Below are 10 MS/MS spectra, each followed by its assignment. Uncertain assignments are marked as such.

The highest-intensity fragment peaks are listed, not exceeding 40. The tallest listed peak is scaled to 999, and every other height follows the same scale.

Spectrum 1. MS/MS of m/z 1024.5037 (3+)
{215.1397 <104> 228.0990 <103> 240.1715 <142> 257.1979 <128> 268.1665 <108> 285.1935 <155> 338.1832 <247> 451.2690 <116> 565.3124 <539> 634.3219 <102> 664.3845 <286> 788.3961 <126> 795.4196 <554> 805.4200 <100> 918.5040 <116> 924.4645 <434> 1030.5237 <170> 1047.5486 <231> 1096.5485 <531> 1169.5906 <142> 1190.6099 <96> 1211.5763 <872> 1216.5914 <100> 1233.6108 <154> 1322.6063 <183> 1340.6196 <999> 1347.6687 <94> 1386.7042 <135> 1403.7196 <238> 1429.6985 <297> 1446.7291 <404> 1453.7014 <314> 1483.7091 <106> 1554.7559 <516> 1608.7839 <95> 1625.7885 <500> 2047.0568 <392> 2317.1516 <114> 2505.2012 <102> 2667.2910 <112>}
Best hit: no peptide assigned

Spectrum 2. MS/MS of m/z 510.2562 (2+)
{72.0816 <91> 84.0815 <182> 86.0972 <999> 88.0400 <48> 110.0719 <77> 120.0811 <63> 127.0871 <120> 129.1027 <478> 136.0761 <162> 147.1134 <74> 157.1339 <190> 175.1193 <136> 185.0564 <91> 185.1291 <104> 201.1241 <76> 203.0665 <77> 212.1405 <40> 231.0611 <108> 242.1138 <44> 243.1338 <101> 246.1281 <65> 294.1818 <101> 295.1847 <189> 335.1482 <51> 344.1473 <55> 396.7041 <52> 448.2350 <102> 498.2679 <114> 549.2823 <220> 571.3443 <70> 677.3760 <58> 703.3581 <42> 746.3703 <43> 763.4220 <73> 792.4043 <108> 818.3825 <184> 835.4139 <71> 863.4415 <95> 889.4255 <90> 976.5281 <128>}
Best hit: unknown

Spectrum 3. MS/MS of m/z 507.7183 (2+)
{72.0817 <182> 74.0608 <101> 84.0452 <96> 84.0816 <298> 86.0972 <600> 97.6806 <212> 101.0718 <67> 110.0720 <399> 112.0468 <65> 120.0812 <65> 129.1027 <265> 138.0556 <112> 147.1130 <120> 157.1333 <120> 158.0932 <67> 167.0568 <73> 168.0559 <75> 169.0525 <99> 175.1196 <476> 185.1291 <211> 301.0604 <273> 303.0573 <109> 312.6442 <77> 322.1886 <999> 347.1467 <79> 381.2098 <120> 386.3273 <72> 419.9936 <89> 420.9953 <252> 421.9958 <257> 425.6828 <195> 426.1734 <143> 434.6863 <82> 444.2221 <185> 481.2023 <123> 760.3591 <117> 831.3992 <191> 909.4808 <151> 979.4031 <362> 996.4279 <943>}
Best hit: no confident match

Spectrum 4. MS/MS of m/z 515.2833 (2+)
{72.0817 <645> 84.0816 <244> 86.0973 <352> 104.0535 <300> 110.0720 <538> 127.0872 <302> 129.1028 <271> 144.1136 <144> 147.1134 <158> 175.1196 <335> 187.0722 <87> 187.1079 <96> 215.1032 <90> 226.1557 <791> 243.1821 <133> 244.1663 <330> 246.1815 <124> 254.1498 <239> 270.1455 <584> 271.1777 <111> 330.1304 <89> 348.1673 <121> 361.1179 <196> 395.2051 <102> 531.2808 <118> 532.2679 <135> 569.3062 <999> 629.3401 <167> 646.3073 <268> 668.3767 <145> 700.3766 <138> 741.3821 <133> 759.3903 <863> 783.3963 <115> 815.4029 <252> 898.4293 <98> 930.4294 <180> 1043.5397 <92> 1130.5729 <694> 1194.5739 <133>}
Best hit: unknown

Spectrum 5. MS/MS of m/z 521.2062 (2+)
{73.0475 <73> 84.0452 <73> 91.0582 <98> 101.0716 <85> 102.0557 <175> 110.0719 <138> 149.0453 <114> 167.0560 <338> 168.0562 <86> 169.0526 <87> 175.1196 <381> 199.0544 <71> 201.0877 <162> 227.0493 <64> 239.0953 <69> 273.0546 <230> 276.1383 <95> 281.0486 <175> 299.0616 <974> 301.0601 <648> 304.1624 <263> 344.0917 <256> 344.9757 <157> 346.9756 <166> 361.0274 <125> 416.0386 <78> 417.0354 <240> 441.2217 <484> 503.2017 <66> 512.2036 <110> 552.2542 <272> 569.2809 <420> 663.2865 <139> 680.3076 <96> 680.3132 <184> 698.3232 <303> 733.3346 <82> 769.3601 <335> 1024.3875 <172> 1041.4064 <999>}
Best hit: no reliable match

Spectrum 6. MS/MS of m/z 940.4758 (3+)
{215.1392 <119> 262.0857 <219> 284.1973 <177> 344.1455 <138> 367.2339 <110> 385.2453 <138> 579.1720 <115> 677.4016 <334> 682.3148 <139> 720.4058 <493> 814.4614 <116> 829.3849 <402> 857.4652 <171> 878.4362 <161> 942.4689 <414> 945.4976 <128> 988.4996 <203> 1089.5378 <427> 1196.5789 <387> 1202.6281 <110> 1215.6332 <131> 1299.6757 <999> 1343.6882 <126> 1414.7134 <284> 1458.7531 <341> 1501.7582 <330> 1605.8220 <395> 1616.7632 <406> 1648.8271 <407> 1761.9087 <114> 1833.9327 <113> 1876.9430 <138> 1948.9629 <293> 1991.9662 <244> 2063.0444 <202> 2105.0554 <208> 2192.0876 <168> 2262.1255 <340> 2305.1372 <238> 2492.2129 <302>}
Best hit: not identified

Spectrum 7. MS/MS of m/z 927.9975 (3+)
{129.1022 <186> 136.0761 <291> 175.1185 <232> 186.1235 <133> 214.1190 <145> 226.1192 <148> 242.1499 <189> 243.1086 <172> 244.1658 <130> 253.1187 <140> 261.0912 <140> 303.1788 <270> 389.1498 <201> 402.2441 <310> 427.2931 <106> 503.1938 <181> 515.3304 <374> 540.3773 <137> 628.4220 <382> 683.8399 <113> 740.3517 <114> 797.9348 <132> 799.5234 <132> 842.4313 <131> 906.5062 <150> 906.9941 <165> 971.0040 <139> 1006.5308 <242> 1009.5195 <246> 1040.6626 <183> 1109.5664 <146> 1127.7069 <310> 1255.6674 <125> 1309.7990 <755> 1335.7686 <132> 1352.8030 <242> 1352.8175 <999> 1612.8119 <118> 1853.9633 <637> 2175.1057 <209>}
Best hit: unknown

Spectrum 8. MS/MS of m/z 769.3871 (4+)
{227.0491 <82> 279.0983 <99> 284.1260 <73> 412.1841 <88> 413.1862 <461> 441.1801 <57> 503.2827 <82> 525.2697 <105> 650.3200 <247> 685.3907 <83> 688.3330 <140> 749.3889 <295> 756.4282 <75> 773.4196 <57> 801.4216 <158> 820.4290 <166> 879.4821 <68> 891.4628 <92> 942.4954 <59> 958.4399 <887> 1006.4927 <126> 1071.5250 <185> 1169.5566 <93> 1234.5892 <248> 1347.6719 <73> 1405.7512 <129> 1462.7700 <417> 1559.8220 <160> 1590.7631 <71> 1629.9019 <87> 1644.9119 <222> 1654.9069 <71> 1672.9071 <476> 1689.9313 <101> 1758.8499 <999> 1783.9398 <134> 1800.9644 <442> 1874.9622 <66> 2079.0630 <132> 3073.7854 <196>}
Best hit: no peptide assigned

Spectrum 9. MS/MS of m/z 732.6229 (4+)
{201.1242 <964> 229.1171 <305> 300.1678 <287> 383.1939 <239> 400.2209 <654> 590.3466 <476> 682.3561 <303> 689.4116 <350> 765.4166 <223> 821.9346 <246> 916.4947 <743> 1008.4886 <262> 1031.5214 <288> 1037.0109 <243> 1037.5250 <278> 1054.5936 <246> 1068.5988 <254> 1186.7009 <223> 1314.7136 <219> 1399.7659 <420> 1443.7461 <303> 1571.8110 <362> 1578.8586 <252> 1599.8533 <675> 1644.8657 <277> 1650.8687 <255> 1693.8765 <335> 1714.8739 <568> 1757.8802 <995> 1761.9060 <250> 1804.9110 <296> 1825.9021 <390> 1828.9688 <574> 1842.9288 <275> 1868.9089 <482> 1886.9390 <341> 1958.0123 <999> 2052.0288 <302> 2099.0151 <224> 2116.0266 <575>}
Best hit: unknown

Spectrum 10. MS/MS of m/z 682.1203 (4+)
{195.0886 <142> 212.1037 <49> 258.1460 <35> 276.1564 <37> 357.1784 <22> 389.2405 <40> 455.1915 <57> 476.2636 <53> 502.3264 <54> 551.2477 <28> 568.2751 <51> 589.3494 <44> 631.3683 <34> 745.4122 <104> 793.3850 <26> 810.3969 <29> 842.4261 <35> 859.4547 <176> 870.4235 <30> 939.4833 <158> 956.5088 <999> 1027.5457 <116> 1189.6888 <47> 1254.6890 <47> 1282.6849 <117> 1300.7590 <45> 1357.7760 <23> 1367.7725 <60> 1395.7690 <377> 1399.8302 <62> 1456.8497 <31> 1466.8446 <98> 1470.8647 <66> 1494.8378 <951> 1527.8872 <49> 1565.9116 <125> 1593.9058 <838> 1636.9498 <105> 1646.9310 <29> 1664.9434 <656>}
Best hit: none found

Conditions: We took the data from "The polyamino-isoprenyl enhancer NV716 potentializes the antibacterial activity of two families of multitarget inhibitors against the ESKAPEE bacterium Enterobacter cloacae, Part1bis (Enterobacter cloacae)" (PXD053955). Taxonomy: Enterobacter cloacae. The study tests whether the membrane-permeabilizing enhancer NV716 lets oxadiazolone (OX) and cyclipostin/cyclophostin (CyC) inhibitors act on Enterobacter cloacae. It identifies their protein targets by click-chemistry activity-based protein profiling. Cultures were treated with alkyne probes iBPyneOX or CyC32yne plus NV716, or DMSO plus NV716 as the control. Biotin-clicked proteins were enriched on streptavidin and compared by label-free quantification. Proteins were digested with trypsin. For these measurements the instrument was Q Exactive Plus. Peaks come from MaxQuant's processed lists, in which most multiply charged fragments are given as 1+.